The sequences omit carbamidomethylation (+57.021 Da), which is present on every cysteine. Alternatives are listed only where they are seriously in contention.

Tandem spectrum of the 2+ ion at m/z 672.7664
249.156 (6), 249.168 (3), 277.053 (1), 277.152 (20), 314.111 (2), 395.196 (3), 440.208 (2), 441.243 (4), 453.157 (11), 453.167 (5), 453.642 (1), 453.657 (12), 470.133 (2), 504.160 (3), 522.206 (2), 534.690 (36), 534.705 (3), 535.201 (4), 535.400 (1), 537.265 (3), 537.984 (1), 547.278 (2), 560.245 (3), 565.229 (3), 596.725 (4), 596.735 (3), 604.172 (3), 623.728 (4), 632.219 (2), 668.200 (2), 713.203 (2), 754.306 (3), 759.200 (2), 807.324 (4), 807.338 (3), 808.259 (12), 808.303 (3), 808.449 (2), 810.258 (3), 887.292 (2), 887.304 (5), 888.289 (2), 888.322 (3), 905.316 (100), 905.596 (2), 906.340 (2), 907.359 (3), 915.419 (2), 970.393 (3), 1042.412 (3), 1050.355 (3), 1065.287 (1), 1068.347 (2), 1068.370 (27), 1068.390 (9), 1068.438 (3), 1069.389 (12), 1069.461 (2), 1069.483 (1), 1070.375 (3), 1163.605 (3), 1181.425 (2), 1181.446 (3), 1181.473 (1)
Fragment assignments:
249.156 a2
277.152 b2
453.157 y6(2+)
453.657 y6(2+) 13C
470.133 PY[+79.9663]E internal
534.690 y7(2+)
537.265 b4
565.229 y4
759.200 PY[+79.9663]ECE internal
808.259 y5
887.304 y6-H2O
888.289 y6-NH3
905.316 y6
1050.355 y7-H2O
1068.370 y7
1069.389 b7
1181.446 y8
Proposed sequence: YLYPY[+79.9663]ECEK, probability 99%
Calculated mass: 1343.5145 Da; Intensity explained: 68%; Cleavages seen: 6 of 8; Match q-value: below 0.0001

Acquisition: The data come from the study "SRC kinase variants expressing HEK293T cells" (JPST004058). The sample under study is from Homo sapiens. Conditions of this sample: strain: HEK293T; material: cell lysate; extract: TiO2 phosphopeptide enrichment. The proteins were cleaved with trypsin.